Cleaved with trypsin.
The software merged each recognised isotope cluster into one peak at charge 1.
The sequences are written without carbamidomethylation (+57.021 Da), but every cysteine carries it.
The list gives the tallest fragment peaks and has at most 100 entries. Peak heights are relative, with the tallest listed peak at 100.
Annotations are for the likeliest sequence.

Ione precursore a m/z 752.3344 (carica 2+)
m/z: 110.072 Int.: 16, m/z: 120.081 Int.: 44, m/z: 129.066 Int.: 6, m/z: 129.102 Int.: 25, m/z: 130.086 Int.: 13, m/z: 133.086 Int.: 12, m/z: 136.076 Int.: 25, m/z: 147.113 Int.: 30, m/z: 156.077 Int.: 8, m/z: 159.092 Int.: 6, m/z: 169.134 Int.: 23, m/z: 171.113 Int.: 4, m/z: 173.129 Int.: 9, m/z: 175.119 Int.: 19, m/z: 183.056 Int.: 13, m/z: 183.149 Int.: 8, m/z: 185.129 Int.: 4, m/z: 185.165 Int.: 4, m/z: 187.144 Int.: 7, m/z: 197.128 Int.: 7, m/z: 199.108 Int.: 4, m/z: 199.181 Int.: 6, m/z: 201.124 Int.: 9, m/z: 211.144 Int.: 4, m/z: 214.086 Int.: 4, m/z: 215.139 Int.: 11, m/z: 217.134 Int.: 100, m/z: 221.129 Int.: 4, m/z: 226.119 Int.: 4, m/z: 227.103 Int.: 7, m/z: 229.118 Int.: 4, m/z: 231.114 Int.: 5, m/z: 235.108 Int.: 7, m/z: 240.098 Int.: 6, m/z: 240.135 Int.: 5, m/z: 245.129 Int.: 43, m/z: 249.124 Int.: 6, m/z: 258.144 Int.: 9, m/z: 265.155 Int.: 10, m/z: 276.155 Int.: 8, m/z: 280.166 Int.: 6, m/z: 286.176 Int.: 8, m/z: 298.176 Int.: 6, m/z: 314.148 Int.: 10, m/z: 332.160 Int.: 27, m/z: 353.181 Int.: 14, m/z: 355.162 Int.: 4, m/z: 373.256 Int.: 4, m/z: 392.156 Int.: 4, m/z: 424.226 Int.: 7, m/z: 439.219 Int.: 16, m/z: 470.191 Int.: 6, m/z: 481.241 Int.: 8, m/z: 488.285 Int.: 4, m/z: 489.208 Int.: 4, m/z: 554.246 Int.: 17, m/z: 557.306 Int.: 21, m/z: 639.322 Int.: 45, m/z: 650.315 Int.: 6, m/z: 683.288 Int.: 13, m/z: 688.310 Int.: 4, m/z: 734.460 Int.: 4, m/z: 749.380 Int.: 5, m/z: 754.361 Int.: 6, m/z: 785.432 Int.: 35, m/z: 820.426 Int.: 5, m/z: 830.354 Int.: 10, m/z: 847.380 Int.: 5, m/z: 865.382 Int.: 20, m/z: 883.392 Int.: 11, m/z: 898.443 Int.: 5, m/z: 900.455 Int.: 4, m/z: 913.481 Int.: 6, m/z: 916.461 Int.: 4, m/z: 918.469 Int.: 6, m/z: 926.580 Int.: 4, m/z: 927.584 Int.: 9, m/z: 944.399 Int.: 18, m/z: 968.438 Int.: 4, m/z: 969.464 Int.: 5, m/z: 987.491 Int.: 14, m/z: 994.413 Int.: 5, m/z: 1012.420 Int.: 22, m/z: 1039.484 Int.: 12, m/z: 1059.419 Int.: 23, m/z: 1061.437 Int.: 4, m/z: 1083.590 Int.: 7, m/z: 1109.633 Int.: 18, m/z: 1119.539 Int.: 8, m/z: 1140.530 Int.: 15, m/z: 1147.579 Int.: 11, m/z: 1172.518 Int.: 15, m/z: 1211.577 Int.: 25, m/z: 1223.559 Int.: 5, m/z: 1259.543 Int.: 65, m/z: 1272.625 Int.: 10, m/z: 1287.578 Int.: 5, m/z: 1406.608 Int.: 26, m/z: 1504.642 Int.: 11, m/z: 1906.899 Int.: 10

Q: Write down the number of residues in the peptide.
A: Residues: 12.

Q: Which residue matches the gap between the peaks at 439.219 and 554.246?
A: The interval measures 115.027 and matches aspartate (D), residue mass 115.027.

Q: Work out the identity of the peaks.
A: 147.113 y1 +K, 276.155 y2 +E, 439.219 y3 +Y, 554.246 y4 +D, 683.288 y5 +E, 830.354 y6 +F, 944.399 y7 +N, 1059.419 y8 +D, 1172.518 y9 +L, 1259.543 y10 +S, 1406.608 y11 +F, 245.129 b2 +PF, 332.160 b3 +S, 129.102 y1-H2O, 130.086 y1-NH3, 258.144 y2-H2O, 314.148 b3-H2O, 217.134 a2, 173.129 int. SL-CO, 201.124 int. SL, 229.118 int. LD, 235.108 int. FS, 120.081 immonium F, 136.076 immonium Y

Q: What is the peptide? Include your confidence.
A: PFSLDNFEDYEK (confidence 99%)

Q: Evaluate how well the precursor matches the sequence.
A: The expected m/z is 752.3355, making the error -1.5 ppm.